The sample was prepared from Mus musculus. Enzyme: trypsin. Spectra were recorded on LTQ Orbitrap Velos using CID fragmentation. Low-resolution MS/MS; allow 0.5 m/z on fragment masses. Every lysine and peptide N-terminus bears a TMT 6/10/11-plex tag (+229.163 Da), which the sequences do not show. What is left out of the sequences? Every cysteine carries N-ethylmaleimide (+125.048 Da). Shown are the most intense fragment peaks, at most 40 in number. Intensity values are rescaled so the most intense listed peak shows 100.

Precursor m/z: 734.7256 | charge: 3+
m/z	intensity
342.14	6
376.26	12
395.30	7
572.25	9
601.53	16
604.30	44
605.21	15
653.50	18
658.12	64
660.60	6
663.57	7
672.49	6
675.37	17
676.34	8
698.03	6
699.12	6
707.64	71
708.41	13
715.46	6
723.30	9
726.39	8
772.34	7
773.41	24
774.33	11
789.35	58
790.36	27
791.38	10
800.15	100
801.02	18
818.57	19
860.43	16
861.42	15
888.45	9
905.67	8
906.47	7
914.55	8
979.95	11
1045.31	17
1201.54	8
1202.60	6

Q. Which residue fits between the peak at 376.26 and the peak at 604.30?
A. The residue mass of cysteine (C) with N-ethylmaleimide is 228.06, which matches the gap of 228.04.

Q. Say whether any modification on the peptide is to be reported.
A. No.

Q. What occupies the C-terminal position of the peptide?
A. It is lysine (K).

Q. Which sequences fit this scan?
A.
1. GMELLSPEDLVNACK - very high, 99%

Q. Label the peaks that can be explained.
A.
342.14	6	none
376.26	12	y1
395.30	7	y4++
572.25	9	none
601.53	16	b9++
604.30	44	y2
605.21	15	y2 iso1
653.50	18	none
658.12	64	b10++
660.60	6	none
663.57	7	none
672.49	6	none
675.37	17	y3
676.34	8	y3 iso1
698.03	6	none
699.12	6	none
707.64	71	b11++
708.41	13	none
715.46	6	y10++
723.30	9	none
726.39	8	none
772.34	7	none
773.41	24	b5
774.33	11	b5 iso1
789.35	58	y4
790.36	27	y4 iso1
791.38	10	none
800.15	100	b13++
801.02	18	none
818.57	19	none
860.43	16	b6
861.42	15	none
888.45	9	y5
905.67	8	none
906.47	7	none
914.55	8	none
979.95	11	none
1045.31	17	none
1201.54	8	b9
1202.60	6	b9 iso1

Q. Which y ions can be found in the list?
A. y1, y2, y3, y4, y5 and y10.